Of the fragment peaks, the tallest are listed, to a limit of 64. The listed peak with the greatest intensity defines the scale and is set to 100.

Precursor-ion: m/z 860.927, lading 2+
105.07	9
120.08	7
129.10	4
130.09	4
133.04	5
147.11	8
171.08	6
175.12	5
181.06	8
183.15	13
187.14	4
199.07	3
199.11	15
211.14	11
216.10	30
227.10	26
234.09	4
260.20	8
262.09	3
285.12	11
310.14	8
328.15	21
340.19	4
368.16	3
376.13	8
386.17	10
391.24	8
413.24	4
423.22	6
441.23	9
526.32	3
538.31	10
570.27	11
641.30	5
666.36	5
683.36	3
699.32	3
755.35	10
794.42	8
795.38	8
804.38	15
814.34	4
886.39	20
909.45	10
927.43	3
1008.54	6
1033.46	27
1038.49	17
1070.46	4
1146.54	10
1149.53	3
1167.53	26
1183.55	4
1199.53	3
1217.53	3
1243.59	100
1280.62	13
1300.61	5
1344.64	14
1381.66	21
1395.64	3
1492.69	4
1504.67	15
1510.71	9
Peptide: IPETLEEDQQFMLK, high
Modifications: none; Calculated monoisotopic mass: 1719.8389 Da; Intensity explained: 43%; Measured neutral mass: 1719.839 Da; Order not shown by the fragments: none
Ions assigned: 147.11 [y1] | 260.20 [y2] | 391.24 [y3] | 538.31 [y4] | 666.36 [y5] | 794.42 [y6] | 909.45 [y7] | 1038.49 [y8] | 1167.53 [y9] | 1280.62 [y10] | 1381.66 [y11] | 1510.71 [y12] | 804.38 [y13++] | 211.14 [b2] | 340.19 [b3] | 441.23 [b4] | 683.36 [b6] | 927.43 [b8] | 1183.55 [b10] | 129.10 [y1-H2O] | 130.09 [y1-NH3] | 1149.53 [y9-H2O] | 1492.69 [y12-H2O] | 795.38 [y13-H2O++] | 423.22 [b4-H2O] | 183.15 [a2] | 413.24 [a4] | 310.14 [PET-H2O internal] | 328.15 [PET internal] | 570.27 [PETLE internal] | 699.32 [PETLEE internal] | 120.08 [imm. F]

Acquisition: Protease for the digest: trypsin. Acquisition was done on Orbitrap Fusion Lumos.